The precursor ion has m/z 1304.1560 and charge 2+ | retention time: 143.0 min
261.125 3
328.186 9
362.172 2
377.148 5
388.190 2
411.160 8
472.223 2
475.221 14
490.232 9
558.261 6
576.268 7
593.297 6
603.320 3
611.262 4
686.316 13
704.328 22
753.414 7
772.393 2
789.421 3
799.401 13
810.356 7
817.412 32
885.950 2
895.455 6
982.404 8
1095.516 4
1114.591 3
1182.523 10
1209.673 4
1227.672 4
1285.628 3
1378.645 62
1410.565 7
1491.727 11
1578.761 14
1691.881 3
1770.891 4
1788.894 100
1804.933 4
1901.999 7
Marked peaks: 261.13: int. LM(ox), 362.17: int. LM(ox)T, 377.15: int. M(ox)TQ, 490.23: int. LM(ox)TQ, 611.26: y5, 810.36: y7, 885.95: y17-H2O^2, 982.40: y9, 1182.52: y11, 1378.65: y13, 1491.73: y14, 1578.76: y15, 1770.89: y17-H2O, 1788.89: y17
Leading candidate: DILM(ox)TQTPLSLPVSLGDQASISC(mmts)R
P(correct): 0.90
Modified residues: oxidation on M4 and methylthio (MMTS) blocking on C23
Calculated mass: 2606.2754 Da
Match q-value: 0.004
Observed mass: 2606.297 Da

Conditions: Protease: trypsin. The instrument in this experiment was LTQ Orbitrap Elite.